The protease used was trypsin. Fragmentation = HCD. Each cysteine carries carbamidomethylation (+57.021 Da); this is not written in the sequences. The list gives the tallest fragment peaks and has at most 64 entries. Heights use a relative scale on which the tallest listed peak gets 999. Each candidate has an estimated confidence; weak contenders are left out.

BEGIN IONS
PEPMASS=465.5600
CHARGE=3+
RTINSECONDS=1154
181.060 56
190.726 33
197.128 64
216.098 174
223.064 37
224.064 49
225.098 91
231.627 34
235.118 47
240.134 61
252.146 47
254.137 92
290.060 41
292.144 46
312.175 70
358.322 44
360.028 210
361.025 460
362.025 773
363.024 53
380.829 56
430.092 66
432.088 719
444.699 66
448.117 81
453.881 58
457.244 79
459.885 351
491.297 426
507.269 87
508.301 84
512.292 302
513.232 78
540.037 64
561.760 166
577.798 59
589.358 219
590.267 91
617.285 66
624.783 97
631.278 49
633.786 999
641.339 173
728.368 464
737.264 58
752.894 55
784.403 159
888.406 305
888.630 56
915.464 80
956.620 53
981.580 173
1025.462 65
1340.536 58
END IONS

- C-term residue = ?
  Arginine, symbol R.

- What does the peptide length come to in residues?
  Residue count: 12.

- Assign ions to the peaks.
  312.175 y2 +HR, 512.292 y4 +SI, 641.339 y5 +E, 728.368 y6 +S, 888.406 y7 +C, 444.699 y7(2+), 1025.462 y8 +H, 513.232 y8(2+), 561.760 y9(2+) +P, 590.267 y10(2+) +G, 633.786 y11(2+) +S, 507.269 b5, 254.137 b5(2+), 624.783 y11-18(2+), 459.885 p-17(3+), 235.118 internal PH

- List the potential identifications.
  KSGPHCSESIHR
ID confidence: 0.99